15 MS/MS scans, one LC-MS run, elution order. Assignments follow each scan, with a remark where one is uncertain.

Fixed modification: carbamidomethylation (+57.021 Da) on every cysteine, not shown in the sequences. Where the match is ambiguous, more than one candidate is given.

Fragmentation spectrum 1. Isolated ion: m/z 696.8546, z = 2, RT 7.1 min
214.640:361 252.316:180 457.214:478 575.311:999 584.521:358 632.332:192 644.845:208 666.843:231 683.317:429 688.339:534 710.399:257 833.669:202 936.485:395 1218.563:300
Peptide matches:
1) NEGRPETPK[Lactyl]HR (uncertain, 40%)
Peak labels: 575.31 [y9++]; 688.34 [precursor-NH3++]; 457.21 [b4]; 683.32 [b6]; 936.49 [y7]; 1218.56 [b10]; 710.40 [y5]

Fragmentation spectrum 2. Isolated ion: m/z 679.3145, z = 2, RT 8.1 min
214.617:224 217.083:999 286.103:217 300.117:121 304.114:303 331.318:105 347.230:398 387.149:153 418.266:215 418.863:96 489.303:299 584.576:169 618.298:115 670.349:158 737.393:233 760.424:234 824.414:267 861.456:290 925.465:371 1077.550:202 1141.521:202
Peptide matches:
1) SESETSTM[Oxidation]AAK[Lactyl]K (probable, 90%)
Mass error: +4.8 ppm | Intensity explained: 66% | Cleavages seen: 8 of 11
Peak labels: 217.08 [b2]; 347.23 [y2]; 925.47 [y8]; 304.11 [b3]; 489.30 [y4]; 824.41 [y7]; 760.42 [y7-CH4SO]; 737.39 [y6]; 286.10 [b3-H2O]; 418.27 [y3]

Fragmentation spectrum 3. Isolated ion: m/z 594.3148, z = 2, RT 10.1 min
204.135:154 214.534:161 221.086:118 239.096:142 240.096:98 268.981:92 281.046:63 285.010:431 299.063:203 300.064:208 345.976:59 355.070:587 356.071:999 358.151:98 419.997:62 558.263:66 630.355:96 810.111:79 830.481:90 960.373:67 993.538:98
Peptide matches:
1) GHYK[Lactyl]GQQIGK (uncertain, 40%)
Peak labels: 204.14 [y2]; 358.15 [b3]; 993.54 [y8]; 630.36 [y6]; 830.48 [y7]; 558.26 [b4]

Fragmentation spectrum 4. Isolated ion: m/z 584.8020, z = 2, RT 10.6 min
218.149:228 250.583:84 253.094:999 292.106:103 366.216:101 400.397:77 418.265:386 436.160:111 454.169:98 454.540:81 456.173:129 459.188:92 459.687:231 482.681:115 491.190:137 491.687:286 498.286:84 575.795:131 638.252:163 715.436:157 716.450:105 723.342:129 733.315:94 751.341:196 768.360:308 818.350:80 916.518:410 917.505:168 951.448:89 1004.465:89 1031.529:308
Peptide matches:
1) HDGGSPSIK[Lactyl]AK (probable, 90%)
Mass error: +0.9 ppm | Intensity explained: 64% | Cleavages seen: 6 of 10
Peak labels: 253.09 [b2]; 916.52 [y9]; 418.27 [y3]; 1031.53 [y10]; 218.15 [y2]; 751.34 [b8]; 638.25 [b7]; 715.44 [y6]; 575.80 [precursor-H2O++]; 723.34 [a8]; 436.16 [b5-H2O]; 292.11 [b3-H2O]; 454.17 [b5]; 733.32 [b8-H2O]; 1004.47 [b10-H2O]; 951.45 [b9]

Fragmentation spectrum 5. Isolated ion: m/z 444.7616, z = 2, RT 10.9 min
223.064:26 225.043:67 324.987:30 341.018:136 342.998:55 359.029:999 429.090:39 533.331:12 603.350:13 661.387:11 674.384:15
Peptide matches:
1) GAVQK[Lactyl]VSK (outside chance, 30%)
2) GAVQKVSK[Lactyl] (outside chance, 10%)
Too few site-determining ions to place the modification firmly.
Peak labels for the first candidate: 533.33 [y4]; 661.39 [y5]

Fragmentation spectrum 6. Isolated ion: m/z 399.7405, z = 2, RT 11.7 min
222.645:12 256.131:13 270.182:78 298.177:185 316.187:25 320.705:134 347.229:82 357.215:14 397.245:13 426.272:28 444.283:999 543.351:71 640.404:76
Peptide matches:
1) SAPVPK[Lactyl]K (favoured, 70%)
Peak labels: 444.28 [y3]; 298.18 [PK[Lactyl] internal]; 320.71 [y5++]; 347.23 [y2]; 270.18 [PK[Lactyl]-CO internal]; 640.40 [y5]; 543.35 [y4]; 426.27 [y3-H2O]; 256.13 [b3]; 397.25 [VPK[Lactyl] internal]

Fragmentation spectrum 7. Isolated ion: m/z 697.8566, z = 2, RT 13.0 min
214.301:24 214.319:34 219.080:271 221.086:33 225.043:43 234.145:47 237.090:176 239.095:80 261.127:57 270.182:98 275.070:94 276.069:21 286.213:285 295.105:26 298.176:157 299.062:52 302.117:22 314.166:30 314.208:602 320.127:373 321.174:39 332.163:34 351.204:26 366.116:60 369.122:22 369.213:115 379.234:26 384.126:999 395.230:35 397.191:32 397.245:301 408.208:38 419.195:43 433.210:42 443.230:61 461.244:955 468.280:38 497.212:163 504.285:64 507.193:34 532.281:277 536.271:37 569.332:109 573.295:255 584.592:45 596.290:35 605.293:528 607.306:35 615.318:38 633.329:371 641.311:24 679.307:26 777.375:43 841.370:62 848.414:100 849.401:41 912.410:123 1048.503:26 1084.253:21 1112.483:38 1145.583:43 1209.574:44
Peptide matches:
1) IAPK[Lactyl]ASM[Oxidation]AGASSSK as its M+1 isotope (probable, 90%)
Intensity explained: 19% | Cleavages seen: 8 of 13
Peak labels: 605.29 [y12++]; 573.30 [y12-CH4SO++]; 912.41 [y10]; 369.21 [APK[Lactyl] internal]; 848.41 [y10-CH4SO]; 841.37 [y9]; 234.15 [y2]; 1209.57 [y12]; 1145.58 [y12-CH4SO]; 777.38 [y9-CH4SO]; 321.17 [y3]; 408.21 [y4]; 536.27 [y6]; 596.29 [y12-H2O++]; 607.31 [y7]

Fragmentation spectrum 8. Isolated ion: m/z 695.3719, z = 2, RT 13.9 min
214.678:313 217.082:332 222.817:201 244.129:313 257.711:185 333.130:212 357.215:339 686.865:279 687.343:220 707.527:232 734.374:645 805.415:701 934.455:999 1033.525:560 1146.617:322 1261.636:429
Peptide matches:
1) KDIVEASSQK[Lactyl]GR (probable, 85%)
Mass error: +2.4 ppm | Intensity explained: 73% | Cleavages seen: 6 of 11
Peak labels: 934.46 [y8]; 805.42 [y7]; 734.37 [y6]; 1033.53 [y9]; 1261.64 [y11]; 357.22 [b3]; 1146.62 [y10]; 244.13 [b2]; 686.87 [precursor-NH3++]

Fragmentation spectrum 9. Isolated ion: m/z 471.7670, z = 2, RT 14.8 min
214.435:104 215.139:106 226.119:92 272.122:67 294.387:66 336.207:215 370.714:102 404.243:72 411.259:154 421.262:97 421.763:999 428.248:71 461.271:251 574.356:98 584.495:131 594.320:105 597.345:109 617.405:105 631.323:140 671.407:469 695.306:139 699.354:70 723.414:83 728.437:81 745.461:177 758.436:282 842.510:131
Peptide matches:
1) SPSPLK[Lactyl]NK (favoured, 80%)
2) SPSPLKNK[Lactyl] (outside chance, 10%)
Too few site-determining ions to place the modification firmly.
Peak labels for the first candidate: 671.41 [y5]; 758.44 [y6]; 461.27 [y3]; 336.21 [y5++]; 411.26 [PLK[Lactyl] internal]; 370.71 [y6-H2O++]; 574.36 [y4]; 428.25 [y7++]; 272.12 [b3]

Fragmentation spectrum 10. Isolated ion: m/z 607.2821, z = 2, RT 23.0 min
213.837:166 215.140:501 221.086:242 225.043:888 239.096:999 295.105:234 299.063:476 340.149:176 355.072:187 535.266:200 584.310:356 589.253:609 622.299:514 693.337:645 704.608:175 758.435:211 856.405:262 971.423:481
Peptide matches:
1) EIDYASCK[Lactyl]R (probable, 90%)
Mass error: +4.2 ppm | Intensity explained: 38% | Cleavages seen: 5 of 8
Peak labels: 693.34 [y5]; 622.30 [y4]; 215.14 [a2]; 971.42 [y7]; 856.41 [y6]; 535.27 [y3]; 340.15 [b3-H2O]

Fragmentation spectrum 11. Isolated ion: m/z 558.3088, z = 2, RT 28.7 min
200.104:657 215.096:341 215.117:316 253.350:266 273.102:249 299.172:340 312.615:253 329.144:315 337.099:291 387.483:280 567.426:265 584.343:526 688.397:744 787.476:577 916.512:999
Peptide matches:
1) AQEVAELK[Lactyl]R (outside chance, 35%)
Peak labels: 916.51 [y7]; 688.40 [y5]; 200.10 [b2]; 787.48 [y6]; 329.14 [b3]

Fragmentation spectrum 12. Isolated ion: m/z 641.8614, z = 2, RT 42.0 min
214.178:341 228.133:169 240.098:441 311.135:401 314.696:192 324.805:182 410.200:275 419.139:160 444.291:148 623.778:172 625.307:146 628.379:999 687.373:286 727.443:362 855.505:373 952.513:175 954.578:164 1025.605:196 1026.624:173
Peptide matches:
1) EQAVQVPVK[Lactyl]GR (probable, 85%)
Mass error: +3.2 ppm | Intensity explained: 67% | Cleavages seen: 5 of 10
Peak labels: 628.38 [y5]; 240.10 [b2-H2O]; 311.14 [b3-H2O]; 855.51 [y7]; 727.44 [y6]; 410.20 [b4-H2O]; 1025.61 [y9]; 314.70 [y5++]; 228.13 [VQ internal]; 954.58 [y8]

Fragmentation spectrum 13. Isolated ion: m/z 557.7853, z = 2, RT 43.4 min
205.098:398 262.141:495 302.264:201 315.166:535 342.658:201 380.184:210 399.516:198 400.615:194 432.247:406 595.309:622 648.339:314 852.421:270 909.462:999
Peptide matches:
1) GFGGK[Lactyl]YGIDK as its M+1 isotope (uncertain, 40%)
Peak labels: 909.46 [y8]; 595.31 [y5]; 315.17 [GGK[Lactyl] internal]; 262.14 [y2]; 432.25 [y4]; 205.10 [b2]; 852.42 [b8]

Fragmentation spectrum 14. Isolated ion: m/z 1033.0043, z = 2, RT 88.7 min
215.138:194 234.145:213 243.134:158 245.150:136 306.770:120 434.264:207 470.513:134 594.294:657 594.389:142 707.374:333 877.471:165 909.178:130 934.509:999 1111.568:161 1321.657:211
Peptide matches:
1) LEGTDLDCQVGGLICK[Lactyl]SK (uncertain, 40%)
Peak labels: 934.51 [y8]; 594.29 [y4]; 707.37 [y5]; 234.15 [y2]; 1321.66 [y11]; 434.26 [y3]; 215.14 [a2]; 877.47 [y7]; 243.13 [b2]

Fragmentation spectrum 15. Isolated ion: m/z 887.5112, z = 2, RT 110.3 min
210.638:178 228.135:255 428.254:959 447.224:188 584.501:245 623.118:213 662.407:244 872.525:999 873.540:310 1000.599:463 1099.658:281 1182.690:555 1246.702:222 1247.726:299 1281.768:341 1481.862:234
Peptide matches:
1) VQK[Lactyl]VM[Oxidation]VQPINLIFR as its M+1 isotope (probable, 90%)
Intensity explained: 63% | Cleavages seen: 7 of 13
Peak labels: 872.53 [y7]; 428.25 [b3]; 1000.60 [y8]; 1281.77 [y11-CH4SO]; 1099.66 [y9]; 228.14 [b2]; 662.41 [y5]; 1246.70 [y10]

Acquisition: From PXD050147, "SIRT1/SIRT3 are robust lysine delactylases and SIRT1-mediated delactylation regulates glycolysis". Taxonomy: Homo sapiens. Conditions of this sample: strain: HepG2; material: cells; health: hepatoblastoma; genotype: wild type; extract: lysine lactylation peptide enrichment (pan anti-Kla). Digestion enzyme: trypsin. Note that the data were acquired on Q Exactive HF with HCD fragmentation.